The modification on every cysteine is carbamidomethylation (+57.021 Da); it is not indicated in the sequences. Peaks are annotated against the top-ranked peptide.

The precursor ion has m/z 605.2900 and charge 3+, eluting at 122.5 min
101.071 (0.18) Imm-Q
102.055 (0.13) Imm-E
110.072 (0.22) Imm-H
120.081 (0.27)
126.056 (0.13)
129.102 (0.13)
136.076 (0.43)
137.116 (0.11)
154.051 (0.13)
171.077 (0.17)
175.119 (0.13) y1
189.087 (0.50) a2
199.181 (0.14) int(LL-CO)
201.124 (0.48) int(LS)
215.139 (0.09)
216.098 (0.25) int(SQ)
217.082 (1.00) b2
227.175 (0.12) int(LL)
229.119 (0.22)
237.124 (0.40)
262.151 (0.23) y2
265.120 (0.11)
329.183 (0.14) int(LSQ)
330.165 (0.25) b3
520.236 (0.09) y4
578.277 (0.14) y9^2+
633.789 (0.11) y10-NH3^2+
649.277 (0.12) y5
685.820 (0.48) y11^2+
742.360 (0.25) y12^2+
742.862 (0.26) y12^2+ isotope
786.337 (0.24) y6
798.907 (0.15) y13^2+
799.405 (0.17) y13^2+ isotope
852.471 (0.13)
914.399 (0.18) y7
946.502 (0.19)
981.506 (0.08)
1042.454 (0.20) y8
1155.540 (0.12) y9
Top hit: SELLSQLQQHEEESR as its M+1 isotope
P(correct): 90%
Modified residues: none; Chemical formula: C74H121N23O30; Theoretical neutral mass: 1811.8650 Da; Share of listed intensity explained: 71%; Backbone bonds with an ion: 11 of 14; From protein: Small ribosomal subunit protein mS31 (MRPS31, Q92665); Organism: Homo sapiens; Measured neutral mass: 1812.848 Da (M+1 peak)

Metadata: The biological material was derived from Homo sapiens. The sample: material: formalin-fixed paraffin-embedded tumor tissue; clinical group: diffuse large B-cell lymphoma; mixed: patient tumor and super-SILAC cell line standard; extract: tryptic peptides, strong anion exchange fractionation. Enzyme used for proteolysis: trypsin. MS2 fragmentation method: HCD.